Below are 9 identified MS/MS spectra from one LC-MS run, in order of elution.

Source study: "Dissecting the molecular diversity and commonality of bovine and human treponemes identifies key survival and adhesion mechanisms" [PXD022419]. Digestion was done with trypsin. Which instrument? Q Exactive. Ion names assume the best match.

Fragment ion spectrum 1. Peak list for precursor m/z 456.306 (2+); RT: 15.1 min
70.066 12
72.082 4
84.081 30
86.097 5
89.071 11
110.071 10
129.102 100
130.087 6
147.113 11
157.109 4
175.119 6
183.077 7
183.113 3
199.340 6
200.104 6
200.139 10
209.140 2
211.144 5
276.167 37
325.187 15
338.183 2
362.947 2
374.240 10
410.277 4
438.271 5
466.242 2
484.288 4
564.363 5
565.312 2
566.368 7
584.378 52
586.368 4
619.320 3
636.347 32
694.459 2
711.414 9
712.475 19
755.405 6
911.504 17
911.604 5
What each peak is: y1 +K at 147.11 | y3 +NL at 374.24 | y5 +PI at 584.38 | y6 +K at 712.48 | b2 +AK at 200.14 | y1-H2O at 129.10 | y1-NH3 at 130.09 | b2-NH3 at 183.11 | precursor at 911.60 | int. PIN at 325.19 | int. PINL at 438.27 | Imm-P at 70.07 | Imm-K-NH3 at 84.08 | Imm-L/I at 86.10
Peptide call: AKKPINLK 0.98
Molecular formula: C42H78N12O10
Theoretical neutral mass: 910.5964 Da
Backbone bonds with an ion: 4 of 7
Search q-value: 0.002

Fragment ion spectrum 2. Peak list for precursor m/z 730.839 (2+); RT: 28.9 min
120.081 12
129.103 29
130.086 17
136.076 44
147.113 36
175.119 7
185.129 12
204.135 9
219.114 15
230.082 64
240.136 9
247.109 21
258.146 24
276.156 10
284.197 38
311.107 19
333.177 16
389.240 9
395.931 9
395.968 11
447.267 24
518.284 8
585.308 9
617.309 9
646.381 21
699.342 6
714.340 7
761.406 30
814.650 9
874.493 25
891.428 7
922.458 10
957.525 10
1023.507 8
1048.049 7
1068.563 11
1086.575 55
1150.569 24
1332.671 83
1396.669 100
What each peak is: y1 +K at 147.11 | y2 +E at 276.16 | y3 +I at 389.24 | y4 +E at 518.28 | y5 +K at 646.38 | y6 +D at 761.41 | y7 +I at 874.49 | y9 +EM[+15.9949] at 1150.57 | b2 +YM[+15.9949] at 311.11 | y1-H2O at 129.10 | y1-NH3 at 130.09 | y2-H2O at 258.15 | y8-CH4SO at 957.53 | y9-CH4SO at 1086.58 | b2-CH4SO at 247.11 | Imm-Y at 136.08
Peptide call: YM[+15.9949]EM[+15.9949]IDKEIEK 0.99
Molecular formula: C62H101N13O23S2
Theoretical neutral mass: 1459.6575 Da
Backbone bonds with an ion: 8 of 10
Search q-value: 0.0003

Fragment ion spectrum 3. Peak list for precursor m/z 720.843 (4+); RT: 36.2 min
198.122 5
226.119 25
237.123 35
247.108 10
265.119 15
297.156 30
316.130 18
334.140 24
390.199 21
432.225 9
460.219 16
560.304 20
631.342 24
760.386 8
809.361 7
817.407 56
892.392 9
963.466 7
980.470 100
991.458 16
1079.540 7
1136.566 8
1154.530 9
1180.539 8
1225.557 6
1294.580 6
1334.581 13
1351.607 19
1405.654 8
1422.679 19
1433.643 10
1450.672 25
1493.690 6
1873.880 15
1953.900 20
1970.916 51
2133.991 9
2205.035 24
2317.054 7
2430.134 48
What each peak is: y3 +NEK at 390.20 | y5 +GI at 560.30 | y6 +A at 631.34 | y7 +E at 760.39 | y8 +G at 817.41 | y9 +Y at 980.47 | y10 +V at 1079.54 | y11 +G at 1136.57 | y14 +ENN at 1493.69 | y17 +HDK at 1873.88 | y18 +P at 1970.92 | y19 +Y at 2133.99 | y20 +A at 2205.04 | y22 +PQ at 2430.13 | b2 +YT at 265.12 | y18-NH3 at 1953.90 | b2-H2O at 247.11 | b3-H2O at 334.14 | b22-H2O 2+ at 1180.54 | b24-NH3 2+ at 1294.58 | a2 at 237.12 | int. PQ at 226.12 | int. PQA at 297.16 | int. PQAY at 460.22
Peptide call: YTSVPQAYPHDKENNGVYGEAGINEK 0.99
Molecular formula: C126H186N34O44
Theoretical neutral mass: 2879.3362 Da
Backbone bonds with an ion: 15 of 25
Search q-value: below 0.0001

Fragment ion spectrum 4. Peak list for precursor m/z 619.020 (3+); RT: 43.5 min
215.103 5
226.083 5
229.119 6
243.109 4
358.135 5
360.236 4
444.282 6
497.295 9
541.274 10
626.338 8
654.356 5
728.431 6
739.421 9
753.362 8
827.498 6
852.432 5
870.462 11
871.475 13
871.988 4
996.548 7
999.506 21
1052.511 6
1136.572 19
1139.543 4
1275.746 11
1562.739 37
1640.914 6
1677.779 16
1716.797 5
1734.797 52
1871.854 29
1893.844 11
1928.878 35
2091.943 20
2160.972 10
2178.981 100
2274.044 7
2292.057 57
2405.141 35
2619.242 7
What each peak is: y4 at 444.28 | y7 +GNL at 728.43 | y8 +V at 827.50 | y12 at 1275.75 | y15 +DIH at 1640.91
Peptide call: ITDIHPHTIVGNLPISK 0.90
Molecular formula: C84H139N23O24
Theoretical neutral mass: 1854.0363 Da
Backbone bonds with an ion: 5 of 16
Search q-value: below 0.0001
Probable second peptide in the scan: DINQDVLISYGHGDGGGGPTHEMLEHGKR (5+, m/z 618.70): b2 at 229.12 | y3 at 360.24 | y4 at 497.30 | y5 at 626.34 | y6 at 739.42 | y7 at 870.46 | y8 at 999.51 | y9 at 1136.57 | y16 at 1677.78 | y17 at 1734.80 | y18 at 1871.85 | y19 at 1928.88 | y20 at 2091.94 | y21 at 2178.98 | y22 at 2292.06 | y23 at 2405.14 | y25 at 2619.24

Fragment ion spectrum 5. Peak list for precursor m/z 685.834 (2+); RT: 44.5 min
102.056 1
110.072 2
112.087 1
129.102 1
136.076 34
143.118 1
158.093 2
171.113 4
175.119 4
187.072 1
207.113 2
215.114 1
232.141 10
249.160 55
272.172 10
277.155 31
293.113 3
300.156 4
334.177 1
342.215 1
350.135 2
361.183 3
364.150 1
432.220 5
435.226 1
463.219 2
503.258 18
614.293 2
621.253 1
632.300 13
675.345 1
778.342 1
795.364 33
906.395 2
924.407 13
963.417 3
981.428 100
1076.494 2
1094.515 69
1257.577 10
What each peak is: y1 +R at 175.12 | y2 +G at 232.14 | y3 +E at 361.18 | y4 +A at 432.22 | y5 +A at 503.26 | y6 +E at 632.30 | y7 +Y at 795.36 | y8 +E at 924.41 | y9 +G at 981.43 | y10 +I at 1094.52 | y11 +Y at 1257.58 | b2 +IY at 277.16 | y1-NH3 at 158.09 | y2-NH3 at 215.11 | y6-H2O at 614.29 | y7-NH3 at 778.34 | y8-H2O at 906.40 | y9-H2O at 963.42 | y10-H2O at 1076.49 | a2 at 249.16 | int. IG-CO at 143.12 | int. IG at 171.11 | int. GE at 187.07 | int. EY at 293.11 | int. IGE at 300.16 | int. YIG at 334.18 | int. GEY at 350.14 | int. YEA at 364.15 | int. YIGE at 463.22 | Imm-E at 102.06 | Imm-R-NH3 at 112.09 | Imm-Y at 136.08
Peptide call: IYIGEYEAAEGR 0.99
Molecular formula: C61H91N15O21
Theoretical neutral mass: 1369.6514 Da
Backbone bonds with an ion: 11 of 11
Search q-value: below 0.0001

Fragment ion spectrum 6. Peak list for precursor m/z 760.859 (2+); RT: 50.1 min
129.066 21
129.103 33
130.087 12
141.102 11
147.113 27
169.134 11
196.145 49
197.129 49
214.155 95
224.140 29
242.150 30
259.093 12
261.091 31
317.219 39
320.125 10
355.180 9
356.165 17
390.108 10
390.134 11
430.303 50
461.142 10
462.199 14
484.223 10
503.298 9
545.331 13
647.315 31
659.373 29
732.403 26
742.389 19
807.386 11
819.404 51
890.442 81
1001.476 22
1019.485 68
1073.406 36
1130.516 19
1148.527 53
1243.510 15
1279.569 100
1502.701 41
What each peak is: y1 +K at 147.11 | y3 +GL at 317.22 | y4 +L at 430.30 | y5 +D at 545.33 | y6 +N at 659.37 | y7 +C[+57.0215] at 819.40 | y8 +A at 890.44 | y9 +E at 1019.49 | y10 +E at 1148.53 | y11 +M at 1279.57 | b2 +QI at 242.15 | y1-H2O at 129.10 | y1-NH3 at 130.09 | y9-H2O at 1001.48 | y10-H2O at 1130.52 | b2-H2O at 224.14 | b3-H2O at 355.18 | b3-NH3 at 356.17 | b4-H2O at 484.22 | b9-H2O at 1073.41 | b11-H2O at 1243.51 | a2 at 214.16 | int. EE at 259.09 | int. ME at 261.09 | int. C[+57.0215]ND at 390.11 | int. MEE at 390.13 | int. AC[+57.0215]ND at 461.14
Peptide call: QIMEEAC[+57.0215]NDLGLK 0.99
Molecular formula: C62H105N17O23S2
Theoretical neutral mass: 1519.7011 Da
Backbone bonds with an ion: 10 of 12
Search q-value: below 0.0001

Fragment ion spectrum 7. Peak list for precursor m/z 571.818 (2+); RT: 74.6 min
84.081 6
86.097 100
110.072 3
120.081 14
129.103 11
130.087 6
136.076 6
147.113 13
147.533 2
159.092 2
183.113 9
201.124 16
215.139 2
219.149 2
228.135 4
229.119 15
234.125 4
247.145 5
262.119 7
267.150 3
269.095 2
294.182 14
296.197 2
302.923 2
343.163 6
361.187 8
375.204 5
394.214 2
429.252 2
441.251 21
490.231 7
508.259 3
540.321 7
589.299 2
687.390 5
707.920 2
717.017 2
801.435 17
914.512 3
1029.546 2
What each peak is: y1 +K at 147.11 | y2 +F at 294.18 | y3 +F at 441.25 | y4 +V at 540.32 | y5 +F at 687.39 | y6 +N at 801.44 | y7 +I at 914.51 | y8 +D at 1029.55 | b2 +LD at 229.12 | y1-H2O at 129.10 | y1-NH3 at 130.09 | a2 at 201.12 | int. FV-CO at 219.15 | int. IN at 228.14 | int. NF-CO at 234.13 | int. FV at 247.15 | int. NF at 262.12 | int. DIN at 343.16 | int. NFV at 361.19 | int. INF at 375.20 | int. FVF at 394.21 | int. DINF at 490.23 | int. NFVF at 508.26 | Imm-K-NH3 at 84.08 | Imm-L/I at 86.10 | Imm-F at 120.08
Peptide call: LDINFVFFK 0.99
Molecular formula: C58H83N11O13
Theoretical neutral mass: 1141.6172 Da
Backbone bonds with an ion: 8 of 8
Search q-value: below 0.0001

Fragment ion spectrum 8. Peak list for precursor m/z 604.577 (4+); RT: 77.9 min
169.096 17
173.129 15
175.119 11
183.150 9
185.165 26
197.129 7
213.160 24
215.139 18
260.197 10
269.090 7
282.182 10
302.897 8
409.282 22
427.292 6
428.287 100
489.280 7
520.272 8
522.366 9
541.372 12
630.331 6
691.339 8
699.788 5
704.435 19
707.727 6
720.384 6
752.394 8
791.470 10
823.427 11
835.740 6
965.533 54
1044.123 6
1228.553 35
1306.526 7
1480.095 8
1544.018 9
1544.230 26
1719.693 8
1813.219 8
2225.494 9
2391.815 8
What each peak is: y2 +LK at 260.20 | y4 +PA at 428.29 | y5 +L at 541.37 | y6 +Y at 704.44 | y7 +S at 791.47 | y9 +SS at 965.53 | b2 +VL at 213.16 | b4 +LT at 427.29 | b4-H2O at 409.28 | b5-H2O at 522.37 | a2 at 185.17 | int. PA at 169.10 | int. LT-H2O at 197.13 | int. LT at 215.14 | int. LPA at 282.18
Peptide call: VLLTIYNSGDNFLSSSYLPALK 0.90
Molecular formula: C112H175N25O34
Theoretical neutral mass: 2414.2733 Da
Backbone bonds with an ion: 8 of 21
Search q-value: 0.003

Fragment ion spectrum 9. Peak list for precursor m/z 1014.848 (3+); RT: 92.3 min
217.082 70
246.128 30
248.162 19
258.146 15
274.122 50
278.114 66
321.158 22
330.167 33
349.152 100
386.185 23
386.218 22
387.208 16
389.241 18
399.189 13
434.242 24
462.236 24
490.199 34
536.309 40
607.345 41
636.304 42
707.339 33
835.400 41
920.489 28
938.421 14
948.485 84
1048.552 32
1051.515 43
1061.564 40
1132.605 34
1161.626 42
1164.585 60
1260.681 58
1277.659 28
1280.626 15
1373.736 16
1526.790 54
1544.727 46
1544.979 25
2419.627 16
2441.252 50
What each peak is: y3 +IEK at 389.24 | y4 +F at 536.31 | y5 +A at 607.35 | y8 +NAQ at 920.49 | y9 +Q at 1048.55 | y10 +L at 1161.63 | y11 +V at 1260.68 | y13 +HE at 1526.79 | b2 +SE at 217.08 | b3 +I at 330.17 | b4 +C[+57.0215] at 490.20 | y2-H2O at 258.15 | int. IC[+57.0215]L at 387.21
Peptide call: SEIC[+57.0215]LLDINEESLHEVLQNAQAFIEK 0.90
Molecular formula: C132H212N34O46S
Theoretical neutral mass: 3041.5016 Da
Backbone bonds with an ion: 11 of 25
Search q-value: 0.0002